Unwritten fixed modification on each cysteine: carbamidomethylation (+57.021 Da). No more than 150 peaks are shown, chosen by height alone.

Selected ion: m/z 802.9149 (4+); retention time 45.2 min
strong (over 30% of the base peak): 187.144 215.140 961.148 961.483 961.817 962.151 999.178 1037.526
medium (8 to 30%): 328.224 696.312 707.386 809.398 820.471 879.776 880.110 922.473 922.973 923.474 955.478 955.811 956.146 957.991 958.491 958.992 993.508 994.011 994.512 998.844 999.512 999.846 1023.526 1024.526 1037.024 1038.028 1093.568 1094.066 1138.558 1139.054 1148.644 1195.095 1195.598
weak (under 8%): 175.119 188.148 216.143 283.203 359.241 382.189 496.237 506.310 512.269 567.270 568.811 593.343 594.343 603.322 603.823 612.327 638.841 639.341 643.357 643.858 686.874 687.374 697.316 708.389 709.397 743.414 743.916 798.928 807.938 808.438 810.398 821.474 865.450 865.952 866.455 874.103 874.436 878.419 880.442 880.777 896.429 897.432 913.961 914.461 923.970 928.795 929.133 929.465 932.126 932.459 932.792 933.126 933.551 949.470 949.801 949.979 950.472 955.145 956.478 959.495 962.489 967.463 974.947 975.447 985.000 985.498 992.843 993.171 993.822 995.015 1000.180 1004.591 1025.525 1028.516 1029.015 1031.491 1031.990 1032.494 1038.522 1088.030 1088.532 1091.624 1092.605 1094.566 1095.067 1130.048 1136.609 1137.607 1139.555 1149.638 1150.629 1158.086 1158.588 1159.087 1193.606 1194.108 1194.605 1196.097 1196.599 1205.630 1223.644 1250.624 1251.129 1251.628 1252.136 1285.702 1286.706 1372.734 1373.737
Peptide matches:
* TLIPFHNAELSAANDELSHGSALLNSFLAR (firm)
Modifications: none; Elemental formula: C142H222N40O45; Precursor error: -0.2 ppm; Intensity explained: 87%; Bond coverage: 26 of 29; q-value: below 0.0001; Protein match: Foldase protein PrsA (prsA, A0A0D8FUV8); Protein positions: 264-293; Organism: Ferrimicrobium acidiphilum; Precursor neutral mass: 3207.630 Da
Matched peaks:
y1: 175.119
a2: 187.144
a2 13C: 188.148
b2: 215.140
b2 13C: 216.143
b3: 328.224
y3: 359.241
internal PFH: 382.189
y4: 506.310
b9++: 512.269
internal PFHNA: 567.270
b10++: 568.811
y5: 593.343
y5 13C: 594.343
b11-H2O++: 603.322
b11-H2O++ 13C: 603.823
b11++: 612.327
b12-H2O++: 638.841
b12-H2O++ 13C: 639.341
y12++: 643.357
y12++ 13C: 643.858
y13++: 686.874
y13++ 13C: 687.374
internal PFHNAE: 696.312
internal PFHNAE 13C: 697.316
y6: 707.386
y6 13C: 708.389
y6 13C2: 709.397
y14++: 743.414
y14++ 13C: 743.916
y15-H2O++: 798.928
y15++: 807.938
y15++ 13C: 808.438
y7: 820.471
y7 13C: 821.474
y16++: 865.450
y16++ 13C: 865.952
y16++ 13C2: 866.455
y25+++: 879.776
y25+++ 13C: 880.110
y25+++ 13C2: 880.442
y25+++ 13C3: 880.777
y17-NH3++: 913.961
y17-NH3++ 13C: 914.461
y17++: 922.473
y17++ 13C: 922.973
y17++ 13C2: 923.474
y17++ 13C3: 923.970
y8: 933.551
y18-NH3++: 949.470
y18-NH3++ 13C: 949.979
y18++: 957.991
y18++ 13C: 958.491
y18++ 13C2: 958.992
y18++ 13C3: 959.495
y27+++: 961.148
y27+++ 13C: 961.483
y27+++ 13C2: 961.817
y27+++ 13C3: 962.151
y19-NH3++: 985.000
y19-NH3++ 13C: 985.498
y19++: 993.508
y19++ 13C: 994.011
y19++ 13C2: 994.512
y19++ 13C3: 995.015
y28+++: 998.844
y28+++ 13C: 999.178
y28+++ 13C2: 999.512
y28+++ 13C3: 999.846
y9: 1004.591
b9: 1023.526
b9 13C: 1024.526
b9 13C2: 1025.525
y20-NH3++: 1028.516
y20-NH3++ 13C: 1029.015
y20++: 1037.024
y20++ 13C: 1037.526
y20++ 13C2: 1038.028
y20++ 13C3: 1038.522
y10: 1091.624
y21++: 1093.568
y21++ 13C: 1094.066
y21++ 13C2: 1094.566
y21++ 13C3: 1095.067
b22-NH3++: 1130.048
b10: 1136.609
b10 13C: 1137.607
b22++: 1138.558
b22++ 13C: 1139.054
b22++ 13C2: 1139.555
y11: 1148.644
y11 13C: 1149.638
y22++: 1158.086
y22++ 13C: 1158.588
y22++ 13C2: 1159.087
y23++: 1193.606
y23++ 13C: 1194.108
y23++ 13C2: 1194.605
b23++: 1195.095
b23++ 13C: 1195.598
b23++ 13C2: 1196.097
b23++ 13C3: 1196.599
b11-H2O: 1205.630
b11: 1223.644
y24++: 1250.624
y24++ 13C: 1251.129
y24++ 13C2: 1251.628
y24++ 13C3: 1252.136
y12: 1285.702
y12 13C: 1286.706
y13: 1372.734
y13 13C: 1373.737

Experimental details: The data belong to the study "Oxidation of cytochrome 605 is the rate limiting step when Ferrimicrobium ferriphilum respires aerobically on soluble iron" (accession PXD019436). The sample comes from Ferrimicrobium acidiphilum DSM 19497. Cells lysed in 1% SDS with sonication, reduced with TCEP, alkylated with iodoacetamide, chloroform-methanol precipitated, trypsin digested, SepPak cleaned, basic reverse phase fractionated into 12 fractions; nano C18 LC on Orbitrap Fusion, DDA HCD. The sample: strain: DSM 19497; material: cells. Enzymatic digestion was performed using trypsin. The peptide ions were fragmented by HCD; the mass spectrometer was Orbitrap Fusion.